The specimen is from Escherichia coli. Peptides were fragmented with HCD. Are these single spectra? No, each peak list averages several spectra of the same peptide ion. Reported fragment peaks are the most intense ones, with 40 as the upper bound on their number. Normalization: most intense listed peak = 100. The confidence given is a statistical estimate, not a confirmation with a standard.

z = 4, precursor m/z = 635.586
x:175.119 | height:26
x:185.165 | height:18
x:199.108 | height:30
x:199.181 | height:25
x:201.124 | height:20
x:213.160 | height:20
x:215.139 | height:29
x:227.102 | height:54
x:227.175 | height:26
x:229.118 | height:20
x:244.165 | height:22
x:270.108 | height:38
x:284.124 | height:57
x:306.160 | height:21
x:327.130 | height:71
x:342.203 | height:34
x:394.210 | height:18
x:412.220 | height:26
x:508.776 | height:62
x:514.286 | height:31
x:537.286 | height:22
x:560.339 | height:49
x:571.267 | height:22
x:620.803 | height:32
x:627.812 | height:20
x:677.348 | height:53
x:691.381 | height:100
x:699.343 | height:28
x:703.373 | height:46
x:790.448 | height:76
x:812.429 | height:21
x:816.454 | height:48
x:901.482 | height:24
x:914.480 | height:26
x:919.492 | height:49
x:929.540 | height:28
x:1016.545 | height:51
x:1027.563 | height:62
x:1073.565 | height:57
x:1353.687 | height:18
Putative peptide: SKN(+0.98)YHIAVLPGDGIGPEVMTQALK (confidence 90%)
PTMs: deamidation on N3
Elemental formula: C113H183N29O35S
Monoisotopic mass: 2538.3152 Da
Cleavages seen: 9 of 23
Protein's organism: Escherichia coli
Order taken from the database: S1-V8, P10-G13, T20-K24
Fragment matches: 691.381: y6; 790.448: y7; 327.130: internal PGDG; 1027.563: b9; 508.776: y9^2+; 1073.565: y10; 284.124: internal GPE; 227.102: internal PE; 677.348: b13^2+; 1016.545: y9; 560.339: y5; 919.492: y8; 270.108: internal PGD; 514.286: b9^2+; 199.108: b2-17; 914.480: b8; 901.482: y8-18; 537.286: y10^2+; 201.124: internal EV-28; 213.160: internal VL; 229.118: internal EV; 185.165: internal VL-28; 1353.687: b13